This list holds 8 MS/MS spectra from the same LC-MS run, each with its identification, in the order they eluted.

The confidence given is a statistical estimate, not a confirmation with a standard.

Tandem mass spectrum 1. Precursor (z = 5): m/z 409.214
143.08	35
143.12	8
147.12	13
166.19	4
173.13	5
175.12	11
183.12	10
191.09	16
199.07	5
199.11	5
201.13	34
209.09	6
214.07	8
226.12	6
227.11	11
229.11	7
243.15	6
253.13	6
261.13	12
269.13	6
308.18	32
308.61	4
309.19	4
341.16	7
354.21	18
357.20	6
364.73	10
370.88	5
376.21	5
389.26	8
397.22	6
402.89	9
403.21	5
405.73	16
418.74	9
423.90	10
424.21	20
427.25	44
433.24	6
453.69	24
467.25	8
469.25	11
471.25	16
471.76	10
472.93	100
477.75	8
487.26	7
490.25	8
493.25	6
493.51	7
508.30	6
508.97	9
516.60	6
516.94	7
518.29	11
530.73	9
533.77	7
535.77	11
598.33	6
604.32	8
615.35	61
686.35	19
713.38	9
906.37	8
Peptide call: KETKPEPMEEDLPENKK
P(correct): 99%
Ion assignments:
143.08	35	?
143.12	8	?
147.12	13	y1
166.19	4	?
173.13	5	?
175.12	11	?
183.12	10	?
191.09	16	?
199.07	5	?
199.11	5	?
201.13	34	?
209.09	6	?
214.07	8	?
226.12	6	?
227.11	11	?
229.11	7	?
243.15	6	?
253.13	6	?
261.13	12	?
269.13	6	?
308.18	32	y5^2
308.61	4	?
309.19	4	?
341.16	7	?
354.21	18	?
357.20	6	b6^2
364.73	10	y6^2
370.88	5	?
376.21	5	?
389.26	8	y3
397.22	6	b7-NH3^2
402.89	9	?
403.21	5	?
405.73	16	b7^2
418.74	9	?
423.90	10	?
424.21	20	?
427.25	44	?
433.24	6	?
453.69	24	?
467.25	8	?
469.25	11	int PENK
471.25	16	b8^2
471.76	10	?
472.93	100	?
477.75	8	y8-H2O^2
487.26	7	?
490.25	8	?
493.25	6	?
493.51	7	?
508.30	6	?
508.97	9	?
516.60	6	?
516.94	7	?
518.29	11	?
530.73	9	?
533.77	7	?
535.77	11	b9^2
598.33	6	y5-NH3
604.32	8	?
615.35	61	y5
686.35	19	?
713.38	9	b6
906.37	8	?

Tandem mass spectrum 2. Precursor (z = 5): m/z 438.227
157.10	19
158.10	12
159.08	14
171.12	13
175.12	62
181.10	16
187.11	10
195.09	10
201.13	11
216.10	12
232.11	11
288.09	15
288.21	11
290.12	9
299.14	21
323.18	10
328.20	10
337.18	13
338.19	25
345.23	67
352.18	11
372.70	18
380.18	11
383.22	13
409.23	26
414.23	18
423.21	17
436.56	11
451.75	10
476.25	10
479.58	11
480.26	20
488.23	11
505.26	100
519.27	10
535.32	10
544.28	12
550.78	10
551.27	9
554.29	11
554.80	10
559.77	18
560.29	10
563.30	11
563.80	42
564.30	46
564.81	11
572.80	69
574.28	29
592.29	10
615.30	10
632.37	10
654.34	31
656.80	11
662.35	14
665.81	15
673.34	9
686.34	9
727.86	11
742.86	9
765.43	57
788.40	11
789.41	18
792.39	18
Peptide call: VAEHHVATLSGHSQEVC(+57.02)GLR
P(correct): 99%
Ion assignments:
157.10	19	?
158.10	12	y1-NH3
159.08	14	?
171.12	13	b2
175.12	62	y1
181.10	16	?
187.11	10	?
195.09	10	?
201.13	11	?
216.10	12	?
232.11	11	?
288.09	15	?
288.21	11	y2
290.12	9	?
299.14	21	?
323.18	10	?
328.20	10	y3-NH3
337.18	13	b6^2
338.19	25	?
345.23	67	y3
352.18	11	?
372.70	18	b7^2
380.18	11	?
383.22	13	?
409.23	26	?
414.23	18	?
423.21	17	?
436.56	11	?
451.75	10	?
476.25	10	?
479.58	11	?
480.26	20	?
488.23	11	y4-NH3
505.26	100	y4
519.27	10	?
535.32	10	?
544.28	12	?
550.78	10	?
551.27	9	?
554.29	11	?
554.80	10	?
559.77	18	?
560.29	10	?
563.30	11	?
563.80	42	?
564.30	46	?
564.81	11	?
572.80	69	?
574.28	29	b5
592.29	10	?
615.30	10	y11^2
632.37	10	?
654.34	31	?
656.80	11	?
662.35	14	?
665.81	15	?
673.34	9	b6
686.34	9	?
727.86	11	b14^2
742.86	9	?
765.43	57	?
788.40	11	?
789.41	18	?
792.39	18	b15^2

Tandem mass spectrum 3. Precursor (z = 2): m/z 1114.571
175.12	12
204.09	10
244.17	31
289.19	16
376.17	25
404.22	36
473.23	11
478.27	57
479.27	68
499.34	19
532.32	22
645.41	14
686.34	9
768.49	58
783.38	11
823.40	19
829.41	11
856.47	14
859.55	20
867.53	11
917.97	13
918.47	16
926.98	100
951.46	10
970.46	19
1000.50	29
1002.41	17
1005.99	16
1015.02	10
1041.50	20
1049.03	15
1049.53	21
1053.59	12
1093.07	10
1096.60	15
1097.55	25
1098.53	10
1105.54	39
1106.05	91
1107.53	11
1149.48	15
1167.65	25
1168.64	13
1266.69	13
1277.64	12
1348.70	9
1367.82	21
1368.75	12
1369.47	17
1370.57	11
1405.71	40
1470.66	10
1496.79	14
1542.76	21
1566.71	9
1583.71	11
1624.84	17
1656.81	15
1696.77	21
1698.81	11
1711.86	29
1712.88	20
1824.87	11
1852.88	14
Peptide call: MPFPVNHGASSEDTLLKDAAK
P(correct): 99%
Ion assignments:
175.12	12	?
204.09	10	?
244.17	31	?
289.19	16	y3
376.17	25	b3
404.22	36	y4
473.23	11	?
478.27	57	?
479.27	68	?
499.34	19	?
532.32	22	y5
645.41	14	?
686.34	9	b6
768.49	58	?
783.38	11	?
823.40	19	b7
829.41	11	?
856.47	14	?
859.55	20	?
867.53	11	?
917.97	13	y18-H2O^2
918.47	16	y18-NH3^2
926.98	100	y18^2
951.46	10	b9
970.46	19	b18^2
1000.50	29	y19^2
1002.41	17	?
1005.99	16	b19^2
1015.02	10	?
1041.50	20	b20^2
1049.03	15	y20^2
1049.53	21	y20^2 M+1
1053.59	12	?
1093.07	10	?
1096.60	15	?
1097.55	25	?
1098.53	10	?
1105.54	39	prec-H2O^2
1106.05	91	prec-NH3^2
1107.53	11	?
1149.48	15	?
1167.65	25	?
1168.64	13	?
1266.69	13	?
1277.64	12	y12
1348.70	9	y13
1367.82	21	?
1368.75	12	?
1369.47	17	?
1370.57	11	?
1405.71	40	y14
1470.66	10	b14
1496.79	14	?
1542.76	21	y15
1566.71	9	b15-NH3
1583.71	11	b15
1624.84	17	?
1656.81	15	y16
1696.77	21	?
1698.81	11	?
1711.86	29	?
1712.88	20	?
1824.87	11	b17
1852.88	14	?

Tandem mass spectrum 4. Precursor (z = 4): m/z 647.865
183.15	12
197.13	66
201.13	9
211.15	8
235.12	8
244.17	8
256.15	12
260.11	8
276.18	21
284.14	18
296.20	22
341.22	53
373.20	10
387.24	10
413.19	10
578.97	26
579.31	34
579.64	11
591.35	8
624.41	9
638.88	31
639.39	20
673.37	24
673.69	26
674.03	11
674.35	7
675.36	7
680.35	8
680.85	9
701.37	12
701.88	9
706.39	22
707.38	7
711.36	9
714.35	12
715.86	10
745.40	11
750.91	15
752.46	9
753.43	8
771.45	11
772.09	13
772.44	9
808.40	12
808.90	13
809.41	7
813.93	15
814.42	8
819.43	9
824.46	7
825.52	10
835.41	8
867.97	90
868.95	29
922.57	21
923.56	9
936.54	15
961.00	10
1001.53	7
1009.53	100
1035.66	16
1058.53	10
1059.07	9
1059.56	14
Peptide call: FKPVVPWPHVEGVEVDLESIRR
P(correct): 90%
Ion assignments:
183.15	12	?
197.13	66	?
201.13	9	?
211.15	8	?
235.12	8	?
244.17	8	?
256.15	12	?
260.11	8	?
276.18	21	b2
284.14	18	?
296.20	22	?
341.22	53	?
373.20	10	?
387.24	10	y6^2
413.19	10	?
578.97	26	y15^3
579.31	34	?
579.64	11	?
591.35	8	?
624.41	9	?
638.88	31	?
639.39	20	?
673.37	24	y17^3
673.69	26	?
674.03	11	?
674.35	7	?
675.36	7	?
680.35	8	?
680.85	9	?
701.37	12	y12^2
701.88	9	?
706.39	22	y18^3
707.38	7	?
711.36	9	?
714.35	12	?
715.86	10	?
745.40	11	?
750.91	15	y13^2
752.46	9	?
753.43	8	?
771.45	11	?
772.09	13	?
772.44	9	?
808.40	12	?
808.90	13	?
809.41	7	?
813.93	15	?
814.42	8	?
819.43	9	y14^2
824.46	7	?
825.52	10	?
835.41	8	?
867.97	90	y15^2
868.95	29	?
922.57	21	?
923.56	9	?
936.54	15	?
961.00	10	y16^2
1001.53	7	?
1009.53	100	y17^2
1035.66	16	?
1058.53	10	?
1059.07	9	y18^2
1059.56	14	?

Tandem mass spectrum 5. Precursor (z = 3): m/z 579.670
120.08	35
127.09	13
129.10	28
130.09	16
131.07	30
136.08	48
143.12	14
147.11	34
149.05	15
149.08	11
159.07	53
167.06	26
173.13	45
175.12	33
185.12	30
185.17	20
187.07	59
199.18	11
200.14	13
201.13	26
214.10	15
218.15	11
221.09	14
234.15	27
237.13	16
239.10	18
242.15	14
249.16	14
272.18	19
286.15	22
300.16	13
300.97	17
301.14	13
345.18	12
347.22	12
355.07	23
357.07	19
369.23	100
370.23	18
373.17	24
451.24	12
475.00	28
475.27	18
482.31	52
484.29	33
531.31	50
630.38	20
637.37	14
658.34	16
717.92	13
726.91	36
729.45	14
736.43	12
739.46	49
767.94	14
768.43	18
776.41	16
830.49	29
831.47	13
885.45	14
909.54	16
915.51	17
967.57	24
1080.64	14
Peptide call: LVGELQGMGLGSLLPPR
P(correct): 90%
Ion assignments:
120.08	35	?
127.09	13	?
129.10	28	?
130.09	16	?
131.07	30	?
136.08	48	?
143.12	14	?
147.11	34	?
149.05	15	?
149.08	11	?
159.07	53	?
167.06	26	?
173.13	45	?
175.12	33	y1
185.12	30	y3^2
185.17	20	a2
187.07	59	?
199.18	11	?
200.14	13	?
201.13	26	?
214.10	15	?
218.15	11	?
221.09	14	?
234.15	27	?
237.13	16	?
239.10	18	?
242.15	14	?
249.16	14	?
272.18	19	y2
286.15	22	?
300.16	13	?
300.97	17	?
301.14	13	?
345.18	12	?
347.22	12	?
355.07	23	?
357.07	19	?
369.23	100	y3
370.23	18	y7^2
373.17	24	?
451.24	12	?
475.00	28	?
475.27	18	?
482.31	52	y4
484.29	33	?
531.31	50	?
630.38	20	?
637.37	14	?
658.34	16	?
717.92	13	?
726.91	36	?
729.45	14	?
736.43	12	?
739.46	49	y7
767.94	14	?
768.43	18	?
776.41	16	?
830.49	29	?
831.47	13	?
885.45	14	b9
909.54	16	?
915.51	17	?
967.57	24	?
1080.64	14	?

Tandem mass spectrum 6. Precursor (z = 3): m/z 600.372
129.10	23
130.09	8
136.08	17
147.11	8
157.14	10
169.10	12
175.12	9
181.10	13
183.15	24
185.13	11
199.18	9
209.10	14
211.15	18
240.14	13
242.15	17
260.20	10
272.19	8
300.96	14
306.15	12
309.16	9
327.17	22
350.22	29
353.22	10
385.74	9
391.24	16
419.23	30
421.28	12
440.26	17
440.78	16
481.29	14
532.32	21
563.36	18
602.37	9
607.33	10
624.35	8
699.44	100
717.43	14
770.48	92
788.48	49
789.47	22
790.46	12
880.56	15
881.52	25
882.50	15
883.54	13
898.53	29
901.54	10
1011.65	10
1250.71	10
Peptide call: QPPLLPAALQAPTQILK
P(correct): 90%
Ion assignments:
129.10	23	y1-H2O
130.09	8	y1-NH3
136.08	17	?
147.11	8	y1
157.14	10	int AL-CO
169.10	12	int PA
175.12	9	?
181.10	13	?
183.15	24	?
185.13	11	int AL
199.18	9	?
209.10	14	?
211.15	18	?
240.14	13	?
242.15	17	?
260.20	10	y2
272.19	8	?
300.96	14	?
306.15	12	b3-NH3
309.16	9	?
327.17	22	?
350.22	29	y6^2
353.22	10	?
385.74	9	y7^2
391.24	16	?
419.23	30	b4-NH3
421.28	12	int PPLL
440.26	17	?
440.78	16	?
481.29	14	?
532.32	21	b5-NH3
563.36	18	int PLLPAA
602.37	9	?
607.33	10	?
624.35	8	?
699.44	100	y6
717.43	14	b7
770.48	92	y7
788.48	49	?
789.47	22	?
790.46	12	?
880.56	15	?
881.52	25	y8-NH3
882.50	15	?
883.54	13	b9-H2O
898.53	29	y8
901.54	10	b9
1011.65	10	?
1250.71	10	?

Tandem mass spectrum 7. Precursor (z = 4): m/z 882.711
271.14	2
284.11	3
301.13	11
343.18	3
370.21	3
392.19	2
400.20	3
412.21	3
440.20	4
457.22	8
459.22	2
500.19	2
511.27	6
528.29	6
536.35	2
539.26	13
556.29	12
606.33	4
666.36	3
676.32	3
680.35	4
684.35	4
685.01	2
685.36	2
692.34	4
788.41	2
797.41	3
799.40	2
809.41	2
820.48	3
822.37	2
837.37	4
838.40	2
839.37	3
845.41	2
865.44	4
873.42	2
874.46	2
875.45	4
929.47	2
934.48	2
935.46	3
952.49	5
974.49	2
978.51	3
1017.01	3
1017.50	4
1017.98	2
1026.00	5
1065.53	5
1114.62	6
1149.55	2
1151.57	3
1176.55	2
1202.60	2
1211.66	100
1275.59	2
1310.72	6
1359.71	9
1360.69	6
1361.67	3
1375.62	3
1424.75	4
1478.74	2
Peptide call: LSEELLDKWLSYPETQHVPLSQHMLGFAMK
P(correct): 90%
Ion assignments:
271.14	2	?
284.11	3	?
301.13	11	?
343.18	3	?
370.21	3	?
392.19	2	?
400.20	3	?
412.21	3	?
440.20	4	?
457.22	8	?
459.22	2	b4
500.19	2	?
511.27	6	?
528.29	6	?
536.35	2	?
539.26	13	?
556.29	12	?
606.33	4	?
666.36	3	y6
676.32	3	?
680.35	4	y12^2
684.35	4	y18^3
685.01	2	?
685.36	2	?
692.34	4	?
788.41	2	?
797.41	3	y7
799.40	2	?
809.41	2	?
820.48	3	?
822.37	2	?
837.37	4	?
838.40	2	?
839.37	3	?
845.41	2	?
865.44	4	b22^3
873.42	2	?
874.46	2	?
875.45	4	?
929.47	2	?
934.48	2	?
935.46	3	?
952.49	5	?
974.49	2	?
978.51	3	?
1017.01	3	y18-H2O^2
1017.50	4	y18-NH3^2
1017.98	2	?
1026.00	5	y18^2
1065.53	5	?
1114.62	6	?
1149.55	2	y10
1151.57	3	?
1176.55	2	?
1202.60	2	?
1211.66	100	?
1275.59	2	?
1310.72	6	?
1359.71	9	y12
1360.69	6	?
1361.67	3	?
1375.62	3	?
1424.75	4	?
1478.74	2	y25^2

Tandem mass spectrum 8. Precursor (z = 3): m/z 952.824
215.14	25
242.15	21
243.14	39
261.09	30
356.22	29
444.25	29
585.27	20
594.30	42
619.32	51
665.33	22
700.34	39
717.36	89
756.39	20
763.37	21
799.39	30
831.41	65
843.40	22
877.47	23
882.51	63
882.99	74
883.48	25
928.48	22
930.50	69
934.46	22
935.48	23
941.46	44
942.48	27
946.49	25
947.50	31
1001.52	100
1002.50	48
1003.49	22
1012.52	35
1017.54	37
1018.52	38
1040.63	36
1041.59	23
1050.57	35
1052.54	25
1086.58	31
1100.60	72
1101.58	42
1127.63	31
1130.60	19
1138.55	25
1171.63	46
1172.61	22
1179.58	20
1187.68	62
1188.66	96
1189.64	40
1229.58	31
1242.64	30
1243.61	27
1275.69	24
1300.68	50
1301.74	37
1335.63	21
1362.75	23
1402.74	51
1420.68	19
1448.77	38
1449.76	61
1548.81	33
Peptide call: SPFYVSFLAGC(+57.02)VAGSAAAVAVNPC(+57.02)DVVK
P(correct): 90%
Ion assignments:
215.14	25	?
242.15	21	?
243.14	39	?
261.09	30	?
356.22	29	?
444.25	29	?
585.27	20	?
594.30	42	b5
619.32	51	?
665.33	22	?
700.34	39	y6-NH3
717.36	89	y6
756.39	20	y16-NH3^2
763.37	21	?
799.39	30	?
831.41	65	y7
843.40	22	?
877.47	23	?
882.51	63	?
882.99	74	?
883.48	25	?
928.48	22	?
930.50	69	?
934.46	22	?
935.48	23	?
941.46	44	b8
942.48	27	?
946.49	25	?
947.50	31	?
1001.52	100	y9
1002.50	48	?
1003.49	22	?
1012.52	35	b9
1017.54	37	?
1018.52	38	?
1040.63	36	?
1041.59	23	?
1050.57	35	?
1052.54	25	?
1086.58	31	?
1100.60	72	y10
1101.58	42	?
1127.63	31	?
1130.60	19	?
1138.55	25	?
1171.63	46	y11
1172.61	22	y24-H2O^2
1179.58	20	?
1187.68	62	?
1188.66	96	?
1189.64	40	?
1229.58	31	b11
1242.64	30	y12
1243.61	27	?
1275.69	24	?
1300.68	50	?
1301.74	37	?
1335.63	21	?
1362.75	23	?
1402.74	51	?
1420.68	19	?
1448.77	38	?
1449.76	61	?
1548.81	33	?

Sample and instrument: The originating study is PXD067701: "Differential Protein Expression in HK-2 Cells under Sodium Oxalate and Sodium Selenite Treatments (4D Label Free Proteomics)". Biological source: Homo sapiens. Sample conditions: strain: HK-2; material: cells. Proteins were proteolysed with trypsin. The instrument was Q Exactive, and the fragmentation method was HCD.